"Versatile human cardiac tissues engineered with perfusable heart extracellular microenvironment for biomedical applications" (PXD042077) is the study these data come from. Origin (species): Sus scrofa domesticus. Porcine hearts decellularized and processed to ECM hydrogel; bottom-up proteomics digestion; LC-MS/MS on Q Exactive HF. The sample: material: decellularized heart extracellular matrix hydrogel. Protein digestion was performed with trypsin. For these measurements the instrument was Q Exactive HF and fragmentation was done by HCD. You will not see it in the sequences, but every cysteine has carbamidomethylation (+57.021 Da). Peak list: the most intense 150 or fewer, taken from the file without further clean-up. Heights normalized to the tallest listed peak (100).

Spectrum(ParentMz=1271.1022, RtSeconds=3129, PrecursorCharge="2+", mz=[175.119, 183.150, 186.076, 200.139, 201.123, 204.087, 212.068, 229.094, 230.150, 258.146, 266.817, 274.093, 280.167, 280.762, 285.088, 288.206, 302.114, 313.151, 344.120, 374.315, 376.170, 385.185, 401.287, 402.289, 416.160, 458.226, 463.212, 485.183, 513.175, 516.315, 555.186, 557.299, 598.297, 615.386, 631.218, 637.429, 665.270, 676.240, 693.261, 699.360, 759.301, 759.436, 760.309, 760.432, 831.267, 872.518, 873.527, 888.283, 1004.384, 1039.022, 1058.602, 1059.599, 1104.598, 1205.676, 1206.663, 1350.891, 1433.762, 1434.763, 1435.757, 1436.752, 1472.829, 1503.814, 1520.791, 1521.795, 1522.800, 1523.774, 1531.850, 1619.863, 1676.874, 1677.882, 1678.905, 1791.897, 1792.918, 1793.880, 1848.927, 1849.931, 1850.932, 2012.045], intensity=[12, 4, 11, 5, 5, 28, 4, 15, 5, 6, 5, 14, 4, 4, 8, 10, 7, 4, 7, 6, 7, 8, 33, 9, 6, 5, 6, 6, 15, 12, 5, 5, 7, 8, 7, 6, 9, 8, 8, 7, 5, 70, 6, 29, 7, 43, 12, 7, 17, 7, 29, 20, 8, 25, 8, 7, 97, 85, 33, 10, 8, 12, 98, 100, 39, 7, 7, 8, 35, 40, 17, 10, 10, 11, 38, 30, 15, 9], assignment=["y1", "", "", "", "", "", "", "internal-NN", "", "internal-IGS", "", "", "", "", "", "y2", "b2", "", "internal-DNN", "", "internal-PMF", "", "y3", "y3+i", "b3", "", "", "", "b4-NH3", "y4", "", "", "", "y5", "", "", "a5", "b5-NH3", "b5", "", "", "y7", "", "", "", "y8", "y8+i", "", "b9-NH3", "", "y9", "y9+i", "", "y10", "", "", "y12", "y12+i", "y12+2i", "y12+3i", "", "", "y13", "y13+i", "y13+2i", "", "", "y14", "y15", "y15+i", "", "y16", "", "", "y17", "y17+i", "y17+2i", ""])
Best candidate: WDNNYGDGVSPMFWIGSVDILR
Probability: 99%
Monoisotopic mass: 2540.1794 Da
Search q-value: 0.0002
Protein match: Protein-glutamine gamma-glutamyltransferase 2 (TGM2, A0A0B8RZZ6)